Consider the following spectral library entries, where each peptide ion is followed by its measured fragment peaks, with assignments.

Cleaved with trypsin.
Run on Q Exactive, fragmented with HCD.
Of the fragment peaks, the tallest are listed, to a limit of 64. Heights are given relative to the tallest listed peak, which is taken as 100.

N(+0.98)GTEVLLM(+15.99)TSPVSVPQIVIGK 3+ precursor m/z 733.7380
169.133 : 31% = int. PV-CO | 173.128 : 5% | 175.119 : 8% | 185.092 : 4% = int. SP | 185.165 : 5% = int. VL-CO
186.124 : 5% = y2-H2O | 197.128 : 22% = int. PV | 199.181 : 5% | 201.123 : 8% | 204.134 : 21% = y2
213.160 : 5% = int. VL | 226.118 : 35% = int. PQ | 227.102 : 6% | 231.080 : 8% = int. M(+15.99)T-H2O | 231.098 : 6% = int. TE
235.108 : 4% | 249.091 : 5% = int. M(+15.99)T | 256.092 : 8% = b3-H2O | 261.126 : 14% = int. LM(+15.99) | 265.122 : 5%
266.150 : 34% = int. SPV-H2O | 274.103 : 7% = b3 | 284.160 : 18% = int. SPV | 296.197 : 6% | 311.208 : 5%
317.218 : 16% = y3 | 339.202 : 44% = int. PQI | 353.182 : 5% | 365.218 : 5% | 367.125 : 14%
374.209 : 6% = int. LLM(+15.99) | 376.154 : 5% | 377.746 : 29% = y7²⁺ | 385.135 : 22% = b4-H2O | 403.145 : 5% = b4
410.276 : 7% | 416.286 : 24% = y4 | 431.196 : 7% | 438.271 : 52% = int. VPQI | 474.221 : 5% = a5
484.203 : 6% = b5-H2O | 491.215 : 5% | 502.214 : 18% = b5 | 514.241 : 6% | 529.373 : 5% = y5
551.356 : 22% = int. PQIVI | 583.323 : 6% | 597.289 : 8% = b6-H2O | 615.301 : 20% = b6 | 659.135 : 4%
726.976 : 6% | 728.384 : 8% = b7 | 754.482 : 100% = y7 | 803.480 : 5% | 853.545 : 5% = y8
857.402 : 5% = b8-H2O | 875.424 : 5% = b8 | 940.583 : 30% = y9 | 958.456 : 7% = b9-H2O | 1027.798 : 5%
1045.482 : 7% = b10-H2O | 1136.699 : 33% = y11 | 2173.104 : 5% | 2196.244 : 5%
Estimated probability: 98%

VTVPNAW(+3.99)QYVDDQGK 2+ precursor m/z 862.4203
128.107 : 7% | 129.102 : 22% = y1-H2O | 130.086 : 8% = y1-NH3 | 136.076 : 31% = Y immonium | 146.060 : 7%
147.113 : 17% = y1 | 167.082 : 13% | 173.128 : 30% = a2 | 174.055 : 9% | 183.113 : 95% = b2-H2O
184.108 : 14% = int. PN-CO | 186.087 : 10% = int. NA | 201.123 : 50% = b2 | 202.082 : 9% | 204.134 : 36% = y2
209.103 : 7% | 212.103 : 100% = int. PN | 226.118 : 6% | 237.160 : 7% | 249.160 : 28%
277.154 : 21% | 278.114 : 9% | 282.181 : 41% = b3-H2O | 283.140 : 81% = int. PNA | 297.155 : 8%
300.167 : 32% | 314.182 : 15% = y3-H2O | 315.166 : 36% = y3-NH3 | 332.193 : 38% = y3 | 347.135 : 12%
365.146 : 7% | 447.220 : 34% = y4 | 456.188 : 11% | 460.218 : 14% | 473.215 : 29% = int. PNAW(+3.99)
478.230 : 11% | 562.247 : 50% = y5 | 584.247 : 9% | 601.273 : 13% = int. PNAW(+3.99)Q | 661.315 : 38% = y6
704.317 : 25% = y12-NH3²⁺ | 712.825 : 58% = y12²⁺ | 713.326 : 99% = y12²⁺ isotope | 747.312 : 7% | 762.862 : 8%
764.337 : 12% = int. PNAW(+3.99)QY | 824.378 : 57% = y7 | 934.424 : 7% = y8-H2O | 935.411 : 27% = y8-NH3 | 952.439 : 27% = y8
978.432 : 8% | 1034.483 : 26% | 1093.457 : 7% | 1094.458 : 8% | 1125.492 : 15% = y9-NH3
1133.554 : 26% | 1142.513 : 28% = y9 | 1213.549 : 23% = y10 | 1214.553 : 30% = y10 isotope | 1327.592 : 14% = y11
1328.595 : 21% = y11 isotope | 1407.625 : 12% = y12-NH3 | 1424.647 : 51% = y12 | 1425.648 : 88% = y12 isotope
Estimated probability: 90%